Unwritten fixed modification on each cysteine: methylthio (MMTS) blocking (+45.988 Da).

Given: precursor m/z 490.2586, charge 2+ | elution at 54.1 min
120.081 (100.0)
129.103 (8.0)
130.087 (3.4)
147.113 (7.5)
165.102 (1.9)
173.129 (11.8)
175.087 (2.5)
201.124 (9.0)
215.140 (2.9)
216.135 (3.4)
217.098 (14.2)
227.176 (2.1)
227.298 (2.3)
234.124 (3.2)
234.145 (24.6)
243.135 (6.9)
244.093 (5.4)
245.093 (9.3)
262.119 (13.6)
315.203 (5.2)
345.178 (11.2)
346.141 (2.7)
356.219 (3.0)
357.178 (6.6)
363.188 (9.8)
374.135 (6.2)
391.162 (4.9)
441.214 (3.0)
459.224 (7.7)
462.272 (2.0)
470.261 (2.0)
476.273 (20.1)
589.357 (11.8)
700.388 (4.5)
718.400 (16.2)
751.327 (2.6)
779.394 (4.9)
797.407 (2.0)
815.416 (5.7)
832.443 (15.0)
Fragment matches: 120.08 is Imm-F | 129.10 is y1-H2O | 130.09 is y1-NH3 | 147.11 is y1 | 215.14 is internal EL-CO | 216.14 is y2-H2O | 227.18 is internal LL | 234.12 is a2 | 234.15 is y2 | 243.14 is internal EL | 244.09 is internal NE | 245.09 is b2-NH3 | 262.12 is b2 | 345.18 is y3-H2O | 356.22 is internal ELL | 357.18 is internal NEL | 363.19 is y3 | 374.14 is b3-NH3 | 391.16 is b3 | 470.26 is internal NELL | 476.27 is y4 | 589.36 is y5 | 700.39 is y6-H2O | 718.40 is y6 | 815.42 is y7-NH3 | 832.44 is y7
Candidate peptides:
1. FNELLESK 99%
PTMs: none; Elemental formula: C44H70N10O15; Mass error: +0.4 ppm; Share of listed intensity explained: 81%; Measured neutral mass: 978.503 Da; Stretches of unproven order: none

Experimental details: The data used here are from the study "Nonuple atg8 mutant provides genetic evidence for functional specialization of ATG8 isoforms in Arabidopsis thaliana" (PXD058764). The sample under study is from Arabidopsis thaliana. The sample: strain: Col-0; material: seedlings, 7-day-old; extract: streptavidin pull-down of biotinylated proteins, on-bead trypsin digest. Protein digestion was performed with trypsin. The instrument was Orbitrap Exploris 480, and the fragmentation method was HCD.